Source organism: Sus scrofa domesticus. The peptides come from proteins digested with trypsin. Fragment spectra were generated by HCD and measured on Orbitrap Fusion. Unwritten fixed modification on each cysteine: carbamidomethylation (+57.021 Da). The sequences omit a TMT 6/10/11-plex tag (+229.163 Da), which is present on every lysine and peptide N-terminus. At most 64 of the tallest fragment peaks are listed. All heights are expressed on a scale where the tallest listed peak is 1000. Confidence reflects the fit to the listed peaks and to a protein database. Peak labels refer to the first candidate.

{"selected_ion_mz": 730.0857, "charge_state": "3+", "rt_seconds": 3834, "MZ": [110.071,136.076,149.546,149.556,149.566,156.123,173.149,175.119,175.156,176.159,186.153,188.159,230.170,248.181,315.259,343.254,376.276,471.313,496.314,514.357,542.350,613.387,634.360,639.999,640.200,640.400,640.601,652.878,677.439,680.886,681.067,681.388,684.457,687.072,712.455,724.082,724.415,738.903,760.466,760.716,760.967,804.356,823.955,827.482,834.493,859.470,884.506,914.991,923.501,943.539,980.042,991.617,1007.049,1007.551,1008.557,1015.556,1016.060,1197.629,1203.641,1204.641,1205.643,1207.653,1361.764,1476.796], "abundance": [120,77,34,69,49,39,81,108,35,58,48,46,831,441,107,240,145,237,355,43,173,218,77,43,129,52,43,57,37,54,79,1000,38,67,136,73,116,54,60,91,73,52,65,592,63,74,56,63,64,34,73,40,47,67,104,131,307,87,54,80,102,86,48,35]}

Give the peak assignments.
| m/z | ion |
|---|---|
| 230.170 | cleaved tag |
| 315.259 | a1 |
| 343.254 | b1 |
| 471.313 | b2 |
| 496.314 | y4 2+ |
| 514.357 | a3 |
| 542.350 | b3 |
| 613.387 | b4 |
| 634.360 | y3 |
| 652.878 | y7 2+ |
| 681.388 | y8 2+ |
| 684.457 | a5 |
| 712.455 | b5 |
| 724.082 | parent-H2O 3+ |
| 724.415 | parent-NH3 3+ |
| 738.903 | y9 2+ |
| 823.955 | y11 2+ |
| 827.482 | b6 |
| 859.470 | y12 2+ |
| 884.506 | b7 |
| 914.991 | y13-NH3 2+ |
| 923.501 | y13 2+ |
| 991.617 | y4 |
| 1197.629 | b10 |
| 1361.764 | y8 |
| 1476.796 | y9 |

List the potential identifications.
LQAAVDGPTDKKEE - very high, 99%

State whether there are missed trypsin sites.
Missed after K11 and K12; count 2.

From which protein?
B-cell receptor-associated protein (A0A480VNC1), residues 318 to 331.

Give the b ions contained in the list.
b1, b2, b3, b4, b5, b6, b7 and b10.

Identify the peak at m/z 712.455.
The peak at m/z 712.455 comes from b5, that is, the first 5 residues (LQAAV), charge 1+.